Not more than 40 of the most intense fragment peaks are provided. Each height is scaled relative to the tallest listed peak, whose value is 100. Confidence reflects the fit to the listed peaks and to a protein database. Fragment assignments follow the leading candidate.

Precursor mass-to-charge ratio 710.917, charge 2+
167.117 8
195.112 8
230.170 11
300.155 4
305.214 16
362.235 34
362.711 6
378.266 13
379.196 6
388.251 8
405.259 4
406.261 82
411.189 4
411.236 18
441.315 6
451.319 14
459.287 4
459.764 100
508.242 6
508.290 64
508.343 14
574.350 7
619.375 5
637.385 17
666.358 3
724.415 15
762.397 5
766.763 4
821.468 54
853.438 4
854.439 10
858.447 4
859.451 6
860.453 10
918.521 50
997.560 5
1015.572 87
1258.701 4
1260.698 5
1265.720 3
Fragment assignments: {"internal PP-CO": 167.12, "internal PP": 195.11, "cleaved tag": 305.21, "y4^2": 362.71, "a1": 378.27, "internal PPPS": 379.20, "b1": 406.26, "internal PPSQ(+0.98)": 411.19, "y5^2": 411.24, "y1": 451.32, "y6^2": 459.76, "internal PPPSQ(+0.98)": 508.24, "y7^2": 508.29, "y2": 508.34, "y3-H2O": 619.38, "y3": 637.39, "y4": 724.42, "y5": 821.47, "y6": 918.52, "y7-H2O": 997.56, "y7": 1015.57}
Proposed sequence: (+304.21)-TPPPSQ(+0.98)GK(+304.21) [near certain, 99%]
Mods: a TMTpro tag on the N-terminus, deamidation on Q6 and a TMTpro tag on K8
Molecular formula: C51[13C]14H107N11[15N]4O19
Calculated mass: 1419.8219 Da
Explained intensity: 81%
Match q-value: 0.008
From protein: Myelin basic protein (MBP, P02686)
Protein positions: 232-239
Precursor neutral mass: 1419.819 Da
Order not fixed by the main ion series: none

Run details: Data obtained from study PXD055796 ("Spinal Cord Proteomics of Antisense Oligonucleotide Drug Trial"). Source organism: Homo sapiens. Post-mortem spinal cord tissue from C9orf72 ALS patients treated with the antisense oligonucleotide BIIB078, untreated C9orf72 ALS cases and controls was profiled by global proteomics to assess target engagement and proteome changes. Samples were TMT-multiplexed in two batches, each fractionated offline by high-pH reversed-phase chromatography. Recorded for this sample: run type: fraction series; material: spinal cord tissue; extract: high-pH reversed-phase peptide fraction; fraction: 23. The peptides come from proteins digested with trypsin. For these measurements the instrument was Orbitrap Astral and fragmentation was done by HCD.